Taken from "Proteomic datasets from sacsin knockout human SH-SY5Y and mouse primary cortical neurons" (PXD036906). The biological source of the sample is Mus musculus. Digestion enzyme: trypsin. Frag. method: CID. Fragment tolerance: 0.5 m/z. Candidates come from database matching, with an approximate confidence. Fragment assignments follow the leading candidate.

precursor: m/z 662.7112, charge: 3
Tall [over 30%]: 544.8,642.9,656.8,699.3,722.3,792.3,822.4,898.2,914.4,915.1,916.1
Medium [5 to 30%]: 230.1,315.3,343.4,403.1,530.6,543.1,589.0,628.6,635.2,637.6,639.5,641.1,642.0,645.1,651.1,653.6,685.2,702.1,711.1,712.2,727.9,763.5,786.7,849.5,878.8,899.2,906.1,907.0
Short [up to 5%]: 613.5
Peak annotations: 544.8 (b6++) | 822.4 (y13++) | 792.3 (b11++) | 722.3 (y11++) | 642.9 (b8++) | 898.2 (y8) | 699.3 (b9++) | 543.1 (b3) | 403.1 (y3) | 727.9 (b10++) | 343.4 (b1) | 786.7 (y12++) | 628.6 (y9++) | 685.2 (y6-NH3) | 899.2 (y8 13C) | 702.1 (y6) | 589.0 (y5) | 315.3 (a1) | 849.5 (b12++)
Candidate sequences: {"[TMT6plex]-IAEMGK[TMT6plex]PVLGENNR": "firm, 99%"}
Modifications: a TMT 6/10/11-plex tag on the N-terminus and a TMT 6/10/11-plex tag on K6
Elemental formula: C80[13C]8H150N22[15N]2O25S
Calculated monoisotopic mass: 1985.1134 Da
Precursor mass error: -0.8 ppm
Backbone bonds with an ion: 10 of 13
Order taken from the database: M4-G5, P7-V8, N13-R14